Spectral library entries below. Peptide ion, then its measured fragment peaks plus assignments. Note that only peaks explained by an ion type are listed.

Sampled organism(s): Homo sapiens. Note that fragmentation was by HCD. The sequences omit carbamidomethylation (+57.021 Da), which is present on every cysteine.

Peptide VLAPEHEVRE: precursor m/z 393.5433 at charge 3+
110.072 10 immonium H
141.102 8 internal AP-28
157.134 7 internal LA-28
169.097 8 internal AP
185.129 2 internal LA
185.165 38 a2
199.108 8 internal PE-28
213.160 11 b2
227.102 11 internal PE
249.098 3 internal EH-18
267.109 4 internal EH
280.129 2 internal APE-18
298.138 2 internal APE
304.163 2 y2
335.169 37 y5^2
364.163 2 internal PEH
390.685 11 y6-18^2
399.691 5 y6^2
403.230 19 y3
439.213 7 y7-18^2
448.217 100 y7^2
483.735 47 y8^2
532.274 18 y4
540.283 8 y9^2
669.332 42 y5
780.361 2 y6-18
798.373 24 y6
895.426 18 y7
Match confidence: 0.99